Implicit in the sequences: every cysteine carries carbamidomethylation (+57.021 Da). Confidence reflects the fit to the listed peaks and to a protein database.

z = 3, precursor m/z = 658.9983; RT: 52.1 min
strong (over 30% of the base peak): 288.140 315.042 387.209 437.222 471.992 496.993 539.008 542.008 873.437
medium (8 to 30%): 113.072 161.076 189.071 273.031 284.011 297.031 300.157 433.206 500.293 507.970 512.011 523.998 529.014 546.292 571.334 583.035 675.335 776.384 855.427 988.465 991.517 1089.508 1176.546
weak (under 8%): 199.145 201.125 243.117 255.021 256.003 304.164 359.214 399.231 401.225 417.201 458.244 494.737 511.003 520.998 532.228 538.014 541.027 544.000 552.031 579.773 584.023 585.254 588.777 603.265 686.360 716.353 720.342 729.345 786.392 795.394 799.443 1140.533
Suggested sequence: GMVVIADLSTDPTELEER (prob. 0.99)
Molecular formula: C83H139N21O32S
Monoisotopic mass: 1973.9616 Da
Precursor mass error: +5.8 ppm
Explained intensity: 46%
Bond coverage: 15 of 17
From protein: Break repair meiotic recombinase recruitment factor 1 (BRME1, Q0VDD7)
Assignments: 161.076 = a2; 189.071 = b2; 199.145 = int(VV); 201.125 = int(LS); 288.140 = b3; 300.157 = int(IAD); 304.164 = y2; 359.214 = a4; 387.209 = b4; 417.201 = int(DLST); 433.206 = y3; 437.222 = y7^2+; 494.737 = y8^2+; 500.293 = b5; 546.292 = y4; 571.334 = b6; 579.773 = y10-H2O^2+; 588.777 = y10^2+; 675.335 = y5; 686.360 = b7; 729.345 = y13-H2O^2+; 776.384 = y6; 799.443 = b8; 855.427 = y7-H2O; 873.437 = y7; 988.465 = y8; 1089.508 = y9; 1176.546 = y10

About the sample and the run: Taxonomy: Homo sapiens. Fragmentation technique: HCD.